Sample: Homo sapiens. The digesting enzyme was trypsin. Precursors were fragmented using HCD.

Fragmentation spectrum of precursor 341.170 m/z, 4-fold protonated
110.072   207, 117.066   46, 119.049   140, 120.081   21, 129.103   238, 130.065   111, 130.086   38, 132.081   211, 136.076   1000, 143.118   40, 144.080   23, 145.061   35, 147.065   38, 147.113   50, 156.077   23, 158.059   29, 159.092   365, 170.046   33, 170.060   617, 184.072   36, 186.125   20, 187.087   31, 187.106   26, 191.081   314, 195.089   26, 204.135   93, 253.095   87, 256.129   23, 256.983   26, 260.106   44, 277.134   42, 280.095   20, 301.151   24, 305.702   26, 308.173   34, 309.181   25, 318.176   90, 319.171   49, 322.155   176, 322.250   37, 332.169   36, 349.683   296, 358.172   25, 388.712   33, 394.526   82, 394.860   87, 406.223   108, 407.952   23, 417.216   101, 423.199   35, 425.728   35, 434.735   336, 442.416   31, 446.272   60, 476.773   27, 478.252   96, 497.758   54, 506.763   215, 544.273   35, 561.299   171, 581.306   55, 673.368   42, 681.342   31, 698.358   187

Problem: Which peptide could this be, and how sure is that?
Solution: {"YWGSGLHDKNGK": "very strong, 99%"}

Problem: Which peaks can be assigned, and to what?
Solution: 110.072 is imm. H | 117.066 is GS-CO internal | 129.103 is y(1)-H2O | 130.086 is y(1)-NH3 | 136.076 is imm. Y | 145.061 is GS internal | 147.113 is y(1) | 159.092 is imm. W | 186.125 is y(2)-H2O | 187.106 is y(2)-NH3 | 204.135 is y(2) | 253.095 is HD internal | 301.151 is y(3)-NH3 | 308.173 is GLH internal | 318.176 is y(3) | 319.171 is y(9) 3+ | 322.155 is a(2) | 349.683 is y(6) 2+ | 358.172 is DKN internal | 406.223 is y(7) 2+ | 423.199 is GLHD internal | 425.728 is y(8)-H2O 2+ | 434.735 is y(8) 2+ | 446.272 is y(4) | 478.252 is y(9) 2+ | 497.758 is y(10)-H2O 2+ | 506.763 is y(10) 2+ | 544.273 is y(5)-NH3 | 561.299 is y(5) | 698.358 is y(6)